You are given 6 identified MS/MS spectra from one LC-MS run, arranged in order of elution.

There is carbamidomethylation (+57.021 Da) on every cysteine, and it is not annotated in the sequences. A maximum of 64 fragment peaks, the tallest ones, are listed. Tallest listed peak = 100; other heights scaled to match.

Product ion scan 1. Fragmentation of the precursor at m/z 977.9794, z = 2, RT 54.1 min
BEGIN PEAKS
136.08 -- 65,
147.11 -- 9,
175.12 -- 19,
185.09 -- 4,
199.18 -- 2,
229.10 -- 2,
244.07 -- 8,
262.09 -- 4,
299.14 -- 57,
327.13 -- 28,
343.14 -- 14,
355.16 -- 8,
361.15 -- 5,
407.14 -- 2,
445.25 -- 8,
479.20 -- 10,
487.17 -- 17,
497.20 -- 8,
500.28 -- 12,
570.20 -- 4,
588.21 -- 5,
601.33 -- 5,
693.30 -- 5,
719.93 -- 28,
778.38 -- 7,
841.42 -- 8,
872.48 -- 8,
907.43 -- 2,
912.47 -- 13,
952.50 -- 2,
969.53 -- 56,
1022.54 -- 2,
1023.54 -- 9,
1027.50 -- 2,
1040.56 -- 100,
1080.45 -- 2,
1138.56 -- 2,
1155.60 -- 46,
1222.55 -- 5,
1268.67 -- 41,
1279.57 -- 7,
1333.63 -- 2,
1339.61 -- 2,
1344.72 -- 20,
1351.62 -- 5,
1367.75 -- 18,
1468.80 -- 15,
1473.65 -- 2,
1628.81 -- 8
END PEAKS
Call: YYCTVIDAPGHRDFIK, 0.99
Chemical formula: C89H131N23O25S
Precursor error: +1.8 ppm
Stretches of unproven order: G10-I15
Fragment assignments:
BEGIN PEAKS
136.08 -- 65 "immonium Y",
147.11 -- 9 "y1",
175.12 -- 19 "?",
185.09 -- 4 "?",
199.18 -- 2 "?",
229.10 -- 2 "?",
244.07 -- 8 "CT-H2O internal",
262.09 -- 4 "CT internal",
299.14 -- 57 "a2",
327.13 -- 28 "b2",
343.14 -- 14 "CTV-H2O internal",
355.16 -- 8 "?",
361.15 -- 5 "CTV internal",
407.14 -- 2 "?",
445.25 -- 8 "?",
479.20 -- 10 "?",
487.17 -- 17 "b3",
497.20 -- 8 "?",
500.28 -- 12 "?",
570.20 -- 4 "b4-H2O",
588.21 -- 5 "b4",
601.33 -- 5 "?",
693.30 -- 5 "?",
719.93 -- 28 "?",
778.38 -- 7 "?",
841.42 -- 8 "?",
872.48 -- 8 "y7",
907.43 -- 2 "?",
912.47 -- 13 "?",
952.50 -- 2 "y8-NH3",
969.53 -- 56 "y8",
1022.54 -- 2 "y9-H2O",
1023.54 -- 9 "y9-NH3",
1027.50 -- 2 "?",
1040.56 -- 100 "y9",
1080.45 -- 2 "?",
1138.56 -- 2 "y10-NH3",
1155.60 -- 46 "y10",
1222.55 -- 5 "?",
1268.67 -- 41 "y11",
1279.57 -- 7 "?",
1333.63 -- 2 "?",
1339.61 -- 2 "?",
1344.72 -- 20 "?",
1351.62 -- 5 "?",
1367.75 -- 18 "y12",
1468.80 -- 15 "y13",
1473.65 -- 2 "?",
1628.81 -- 8 "?"
END PEAKS

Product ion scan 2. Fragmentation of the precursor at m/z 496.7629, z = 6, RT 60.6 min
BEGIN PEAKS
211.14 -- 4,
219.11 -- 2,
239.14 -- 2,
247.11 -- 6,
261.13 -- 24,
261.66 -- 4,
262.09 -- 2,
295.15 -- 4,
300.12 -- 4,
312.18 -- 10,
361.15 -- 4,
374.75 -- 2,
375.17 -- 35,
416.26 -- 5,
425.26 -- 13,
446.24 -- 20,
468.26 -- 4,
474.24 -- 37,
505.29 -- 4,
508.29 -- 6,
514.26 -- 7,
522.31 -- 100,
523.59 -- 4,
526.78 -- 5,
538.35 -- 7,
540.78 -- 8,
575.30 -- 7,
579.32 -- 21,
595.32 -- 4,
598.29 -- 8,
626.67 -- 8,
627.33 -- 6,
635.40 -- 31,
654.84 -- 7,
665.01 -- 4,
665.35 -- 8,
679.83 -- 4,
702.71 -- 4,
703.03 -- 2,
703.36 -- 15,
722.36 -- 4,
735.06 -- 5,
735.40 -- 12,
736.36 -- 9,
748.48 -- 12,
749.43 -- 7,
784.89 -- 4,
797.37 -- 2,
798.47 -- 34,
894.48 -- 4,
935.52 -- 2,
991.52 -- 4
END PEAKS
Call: IM[Oxidation]NVLGEPIDERGEIKTEHYLPIHR, 0.99
Chemical formula: C131H211N37O40S
Precursor error: +0.1 ppm
Stretches of unproven order: I1-M2, L5-E7, E11-E18, H24-R25
Fragment assignments:
BEGIN PEAKS
211.14 -- 4 "PI internal",
219.11 -- 2 "?",
239.14 -- 2 "?",
247.11 -- 6 "?",
261.13 -- 24 "b2",
261.66 -- 4 "y4 2+",
262.09 -- 2 "M[Oxidation]N internal",
295.15 -- 4 "y2-NH3",
300.12 -- 4 "?",
312.18 -- 10 "y2",
361.15 -- 4 "M[Oxidation]NV internal",
374.75 -- 2 "?",
375.17 -- 35 "b3",
416.26 -- 5 "?",
425.26 -- 13 "y3",
446.24 -- 20 "a4",
468.26 -- 4 "y7 2+",
474.24 -- 37 "b4",
505.29 -- 4 "y4-NH3",
508.29 -- 6 "?",
514.26 -- 7 "IDER internal",
522.31 -- 100 "y4",
523.59 -- 4 "?",
526.78 -- 5 "?",
538.35 -- 7 "?",
540.78 -- 8 "?",
575.30 -- 7 "?",
579.32 -- 21 "?",
595.32 -- 4 "?",
598.29 -- 8 "?",
626.67 -- 8 "y15 3+",
627.33 -- 6 "b6-NH3",
635.40 -- 31 "y5",
654.84 -- 7 "?",
665.01 -- 4 "y16 3+",
665.35 -- 8 "y16 3+ isotope",
679.83 -- 4 "?",
702.71 -- 4 "y17 3+",
703.03 -- 2 "?",
703.36 -- 15 "?",
722.36 -- 4 "?",
735.06 -- 5 "y18 3+",
735.40 -- 12 "y18 3+ isotope",
736.36 -- 9 "?",
748.48 -- 12 "?",
749.43 -- 7 "?",
784.89 -- 4 "?",
797.37 -- 2 "?",
798.47 -- 34 "y6",
894.48 -- 4 "?",
935.52 -- 2 "y7",
991.52 -- 4 "?"
END PEAKS

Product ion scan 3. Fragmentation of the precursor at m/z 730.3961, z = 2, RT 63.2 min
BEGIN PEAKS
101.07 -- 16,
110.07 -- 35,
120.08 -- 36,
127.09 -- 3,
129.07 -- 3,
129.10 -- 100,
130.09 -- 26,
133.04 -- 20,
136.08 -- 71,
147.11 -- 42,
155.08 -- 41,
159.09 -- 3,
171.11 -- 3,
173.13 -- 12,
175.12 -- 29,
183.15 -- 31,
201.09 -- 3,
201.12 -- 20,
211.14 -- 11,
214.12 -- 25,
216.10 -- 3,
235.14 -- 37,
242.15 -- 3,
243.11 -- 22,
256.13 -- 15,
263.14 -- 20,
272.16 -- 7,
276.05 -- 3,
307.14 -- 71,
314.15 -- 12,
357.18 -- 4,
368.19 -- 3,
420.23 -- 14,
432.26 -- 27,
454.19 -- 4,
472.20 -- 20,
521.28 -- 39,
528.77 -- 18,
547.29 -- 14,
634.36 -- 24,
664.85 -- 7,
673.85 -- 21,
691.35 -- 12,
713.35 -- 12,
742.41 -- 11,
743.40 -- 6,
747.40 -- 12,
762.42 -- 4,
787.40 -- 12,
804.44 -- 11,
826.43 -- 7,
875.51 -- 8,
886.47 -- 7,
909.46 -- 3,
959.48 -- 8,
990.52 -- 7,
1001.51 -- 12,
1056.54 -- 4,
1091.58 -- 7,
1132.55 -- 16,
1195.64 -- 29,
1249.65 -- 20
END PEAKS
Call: IPGTTDLQITLCK, 0.99
Chemical formula: C63H110N16O21S
Precursor error: +1.7 ppm
Stretches of unproven order: G3-T4
Fragment assignments:
BEGIN PEAKS
101.07 -- 16 "immonium Q",
110.07 -- 35 "?",
120.08 -- 36 "?",
127.09 -- 3 "?",
129.07 -- 3 "?",
129.10 -- 100 "y1-H2O",
130.09 -- 26 "y1-NH3",
133.04 -- 20 "immonium C(cam)",
136.08 -- 71 "?",
147.11 -- 42 "y1",
155.08 -- 41 "?",
159.09 -- 3 "?",
171.11 -- 3 "?",
173.13 -- 12 "?",
175.12 -- 29 "?",
183.15 -- 31 "a2",
201.09 -- 3 "?",
201.12 -- 20 "?",
211.14 -- 11 "b2",
214.12 -- 25 "?",
216.10 -- 3 "?",
235.14 -- 37 "?",
242.15 -- 3 "?",
243.11 -- 22 "?",
256.13 -- 15 "PGT internal",
263.14 -- 20 "?",
272.16 -- 7 "?",
276.05 -- 3 "?",
307.14 -- 71 "y2",
314.15 -- 12 "?",
357.18 -- 4 "DLQ internal",
368.19 -- 3 "?",
420.23 -- 14 "y3",
432.26 -- 27 "?",
454.19 -- 4 "?",
472.20 -- 20 "PGTTD internal",
521.28 -- 39 "y4",
528.77 -- 18 "?",
547.29 -- 14 "?",
634.36 -- 24 "y5",
664.85 -- 7 "y12-H2O 2+",
673.85 -- 21 "y12 2+",
691.35 -- 12 "?",
713.35 -- 12 "?",
742.41 -- 11 "?",
743.40 -- 6 "?",
747.40 -- 12 "?",
762.42 -- 4 "y6",
787.40 -- 12 "?",
804.44 -- 11 "?",
826.43 -- 7 "b8",
875.51 -- 8 "y7",
886.47 -- 7 "?",
909.46 -- 3 "?",
959.48 -- 8 "?",
990.52 -- 7 "y8",
1001.51 -- 12 "?",
1056.54 -- 4 "?",
1091.58 -- 7 "y9",
1132.55 -- 16 "?",
1195.64 -- 29 "?",
1249.65 -- 20 "y11"
END PEAKS

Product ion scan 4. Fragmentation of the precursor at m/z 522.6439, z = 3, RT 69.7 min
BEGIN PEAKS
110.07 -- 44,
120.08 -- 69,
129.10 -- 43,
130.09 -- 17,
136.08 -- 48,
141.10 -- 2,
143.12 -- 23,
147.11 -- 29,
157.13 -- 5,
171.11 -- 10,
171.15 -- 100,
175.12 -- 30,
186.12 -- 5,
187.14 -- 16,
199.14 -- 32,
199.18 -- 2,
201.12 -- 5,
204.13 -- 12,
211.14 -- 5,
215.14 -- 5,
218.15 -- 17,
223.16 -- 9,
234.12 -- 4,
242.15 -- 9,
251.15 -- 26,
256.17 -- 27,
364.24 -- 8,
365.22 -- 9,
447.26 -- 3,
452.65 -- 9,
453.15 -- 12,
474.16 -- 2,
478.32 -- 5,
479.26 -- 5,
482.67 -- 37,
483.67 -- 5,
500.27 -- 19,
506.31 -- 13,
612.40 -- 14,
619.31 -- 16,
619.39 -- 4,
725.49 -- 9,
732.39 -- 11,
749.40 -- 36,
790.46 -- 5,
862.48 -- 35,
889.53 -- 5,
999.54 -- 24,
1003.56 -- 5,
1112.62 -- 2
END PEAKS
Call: VVAAILHLGNVNFAK, 0.99
Chemical formula: C73H120N20O18
Precursor error: +0.6 ppm
Stretches of unproven order: A3-I5, G9-V11
Fragment assignments:
BEGIN PEAKS
110.07 -- 44 "immonium H",
120.08 -- 69 "immonium F",
129.10 -- 43 "y1-H2O",
130.09 -- 17 "y1-NH3",
136.08 -- 48 "?",
141.10 -- 2 "?",
143.12 -- 23 "VA-CO internal",
147.11 -- 29 "y1",
157.13 -- 5 "?",
171.11 -- 10 "VA internal",
171.15 -- 100 "a2",
175.12 -- 30 "?",
186.12 -- 5 "?",
187.14 -- 16 "?",
199.14 -- 32 "b2",
199.18 -- 2 "?",
201.12 -- 5 "y2-NH3",
204.13 -- 12 "?",
211.14 -- 5 "?",
215.14 -- 5 "?",
218.15 -- 17 "y2",
223.16 -- 9 "LH-CO internal",
234.12 -- 4 "?",
242.15 -- 9 "VAA internal",
251.15 -- 26 "LH internal",
256.17 -- 27 "AAI internal",
364.24 -- 8 "ILH internal",
365.22 -- 9 "y3",
447.26 -- 3 "?",
452.65 -- 9 "?",
453.15 -- 12 "?",
474.16 -- 2 "?",
478.32 -- 5 "?",
479.26 -- 5 "y4",
482.67 -- 37 "?",
483.67 -- 5 "?",
500.27 -- 19 "y9 2+",
506.31 -- 13 "?",
612.40 -- 14 "?",
619.31 -- 16 "?",
619.39 -- 4 "?",
725.49 -- 9 "?",
732.39 -- 11 "?",
749.40 -- 36 "y7",
790.46 -- 5 "?",
862.48 -- 35 "y8",
889.53 -- 5 "?",
999.54 -- 24 "y9",
1003.56 -- 5 "?",
1112.62 -- 2 "y10"
END PEAKS

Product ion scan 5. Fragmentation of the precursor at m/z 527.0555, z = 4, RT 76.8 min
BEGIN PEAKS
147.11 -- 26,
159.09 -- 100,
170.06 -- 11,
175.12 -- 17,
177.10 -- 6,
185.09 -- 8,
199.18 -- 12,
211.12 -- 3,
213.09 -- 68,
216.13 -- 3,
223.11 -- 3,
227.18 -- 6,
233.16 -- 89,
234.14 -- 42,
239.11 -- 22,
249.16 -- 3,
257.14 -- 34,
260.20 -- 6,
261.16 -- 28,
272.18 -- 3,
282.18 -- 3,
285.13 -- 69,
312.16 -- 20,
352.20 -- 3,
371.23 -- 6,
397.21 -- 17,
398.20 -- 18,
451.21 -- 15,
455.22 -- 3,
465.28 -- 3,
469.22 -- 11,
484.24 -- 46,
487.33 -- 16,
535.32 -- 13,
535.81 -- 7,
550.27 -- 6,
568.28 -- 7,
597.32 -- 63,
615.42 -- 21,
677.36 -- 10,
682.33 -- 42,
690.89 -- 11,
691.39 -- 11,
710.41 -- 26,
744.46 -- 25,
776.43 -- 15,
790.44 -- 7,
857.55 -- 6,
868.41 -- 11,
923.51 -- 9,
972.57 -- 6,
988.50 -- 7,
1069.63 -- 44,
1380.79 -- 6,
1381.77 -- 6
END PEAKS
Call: LFLLTHPDVPDIEKVQLK, 0.99
Chemical formula: C99H161N23O27
Precursor error: -0.2 ppm
Stretches of unproven order: L1-F2, T5-H6, P7-V9, K14-Q16
Fragment assignments:
BEGIN PEAKS
147.11 -- 26 "y1",
159.09 -- 100 "?",
170.06 -- 11 "?",
175.12 -- 17 "?",
177.10 -- 6 "?",
185.09 -- 8 "?",
199.18 -- 12 "?",
211.12 -- 3 "?",
213.09 -- 68 "?",
216.13 -- 3 "?",
223.11 -- 3 "?",
227.18 -- 6 "?",
233.16 -- 89 "a2",
234.14 -- 42 "?",
239.11 -- 22 "?",
249.16 -- 3 "?",
257.14 -- 34 "?",
260.20 -- 6 "y2",
261.16 -- 28 "b2",
272.18 -- 3 "?",
282.18 -- 3 "?",
285.13 -- 69 "?",
312.16 -- 20 "PDV internal",
352.20 -- 3 "LTH internal",
371.23 -- 6 "y3-NH3",
397.21 -- 17 "?",
398.20 -- 18 "?",
451.21 -- 15 "?",
455.22 -- 3 "PDIE internal",
465.28 -- 3 "LLTH internal",
469.22 -- 11 "?",
484.24 -- 46 "?",
487.33 -- 16 "b4",
535.32 -- 13 "y9 2+",
535.81 -- 7 "?",
550.27 -- 6 "?",
568.28 -- 7 "?",
597.32 -- 63 "?",
615.42 -- 21 "y5",
677.36 -- 10 "?",
682.33 -- 42 "?",
690.89 -- 11 "y12 2+",
691.39 -- 11 "y12 2+ isotope",
710.41 -- 26 "?",
744.46 -- 25 "y6",
776.43 -- 15 "?",
790.44 -- 7 "?",
857.55 -- 6 "y7",
868.41 -- 11 "?",
923.51 -- 9 "b16 2+",
972.57 -- 6 "y8",
988.50 -- 7 "?",
1069.63 -- 44 "y9",
1380.79 -- 6 "y12",
1381.77 -- 6 "?"
END PEAKS
Probably mixed in: HFPSVNWLISYSK (3+), giving y2 at 234.14, b2 at 285.13, y3 at 397.21, b4 at 469.22, y4 at 484.24, y5 at 597.32, b6 at 682.33, y6 at 710.41, b7 at 868.41

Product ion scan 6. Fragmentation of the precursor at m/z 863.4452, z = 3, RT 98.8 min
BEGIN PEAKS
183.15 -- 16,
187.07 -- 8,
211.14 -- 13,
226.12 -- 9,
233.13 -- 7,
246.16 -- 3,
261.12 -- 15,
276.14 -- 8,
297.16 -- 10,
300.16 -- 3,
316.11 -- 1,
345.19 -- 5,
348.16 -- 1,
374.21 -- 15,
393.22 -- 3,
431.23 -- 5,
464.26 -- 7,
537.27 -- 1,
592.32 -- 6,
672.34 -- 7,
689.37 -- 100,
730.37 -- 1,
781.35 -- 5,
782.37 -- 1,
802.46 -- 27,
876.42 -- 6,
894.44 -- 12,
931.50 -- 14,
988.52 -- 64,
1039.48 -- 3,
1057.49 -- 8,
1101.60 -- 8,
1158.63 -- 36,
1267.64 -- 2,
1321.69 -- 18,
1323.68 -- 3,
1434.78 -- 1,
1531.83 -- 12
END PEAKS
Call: FQGTSPYIYPLYGLGELPQAFAR, 0.99
Chemical formula: C124H178N28O33
Precursor error: +1.0 ppm
Stretches of unproven order: F1-Q2, G3-Y7, A22-R23
Fragment assignments:
BEGIN PEAKS
183.15 -- 16 "PL-CO internal",
187.07 -- 8 "GE internal",
211.14 -- 13 "PL internal",
226.12 -- 9 "PQ internal",
233.13 -- 7 "PY-CO internal",
246.16 -- 3 "y2",
261.12 -- 15 "PY internal",
276.14 -- 8 "b2",
297.16 -- 10 "PQA internal",
300.16 -- 3 "LGE internal",
316.11 -- 1 "?",
345.19 -- 5 "y6 2+",
348.16 -- 1 "SPY internal",
374.21 -- 15 "PYI internal",
393.22 -- 3 "y3",
431.23 -- 5 "PLYG internal",
464.26 -- 7 "y4",
537.27 -- 1 "PYIY internal",
592.32 -- 6 "y5",
672.34 -- 7 "y6-NH3",
689.37 -- 100 "y6",
730.37 -- 1 "?",
781.35 -- 5 "b7",
782.37 -- 1 "?",
802.46 -- 27 "y7",
876.42 -- 6 "b8-H2O",
894.44 -- 12 "b8",
931.50 -- 14 "y8",
988.52 -- 64 "y9",
1039.48 -- 3 "b9-H2O",
1057.49 -- 8 "b9",
1101.60 -- 8 "y10",
1158.63 -- 36 "y11",
1267.64 -- 2 "b11",
1321.69 -- 18 "y12",
1323.68 -- 3 "?",
1434.78 -- 1 "y13",
1531.83 -- 12 "y14"
END PEAKS

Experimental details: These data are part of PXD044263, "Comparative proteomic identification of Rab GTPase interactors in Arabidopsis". The origin of the sample is Arabidopsis thaliana. The study sought candidate interactors of post-Golgi Rab GTPases in Arabidopsis roots. GFP-tagged RAB-A5c, RAB-A2a and RAB-G3f were pulled down with anti-GFP beads from crosslinked microsomes, with untagged wild-type Col-0 plants as control, about three replicates per line. Interactor lists were ranked by comparing the proteomes. Recorded for this sample: strain: Col-0; material: roots; treatment: naphthyl acetic acid; dose: 5 µM; time: 3 days after treatment (17 days growth); medium: 0.3x Murashige and Skoog, 1% sucrose, liquid; extract: anti-GFP co-immunoprecipitation of crosslinked microsomes. The protease here was trypsin. The spectra were recorded on Q Exactive.